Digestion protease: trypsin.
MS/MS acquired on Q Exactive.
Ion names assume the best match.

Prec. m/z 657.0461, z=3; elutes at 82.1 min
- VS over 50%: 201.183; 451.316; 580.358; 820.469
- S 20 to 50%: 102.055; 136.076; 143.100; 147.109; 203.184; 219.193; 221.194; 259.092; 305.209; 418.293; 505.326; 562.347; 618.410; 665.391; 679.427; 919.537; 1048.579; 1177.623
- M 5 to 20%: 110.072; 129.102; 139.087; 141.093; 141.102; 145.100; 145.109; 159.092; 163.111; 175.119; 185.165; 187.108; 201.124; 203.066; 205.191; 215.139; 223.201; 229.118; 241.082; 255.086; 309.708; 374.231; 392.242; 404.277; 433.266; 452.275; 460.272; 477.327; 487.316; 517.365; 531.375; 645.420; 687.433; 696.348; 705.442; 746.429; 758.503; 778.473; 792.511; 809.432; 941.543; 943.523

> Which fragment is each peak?
y1+ +K(+304.21) at 451.32, y2+ +E at 580.36, y3+ +V at 679.43, y4+ +L at 792.51, b1+ +(+304.21)-S at 392.24, b2+ +L at 505.33, b3+ +L at 618.41, b4+ +S at 705.44, b5+ +D at 820.47, b6+ +V at 919.54, b7+ +E at 1048.58, b8+ +E at 1177.62, y2-H2O+ at 562.35, y5-H2O++ at 452.28, b2-H2O+ at 487.32, b4-H2O+ at 687.43, a2+ at 477.33, int(LS) at 201.12, int(SD) at 203.07, int(VE) at 229.12, int(EE-H2O) at 241.08, int(EE) at 259.09, imm(E) at 102.06, tag ion at 305.21

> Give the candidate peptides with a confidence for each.
(+304.21)-SLLSDVEELVEK(+304.21) - almost certain, 99%

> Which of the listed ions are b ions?
b1, b2, b3, b4, b5, b6, b7 and b8.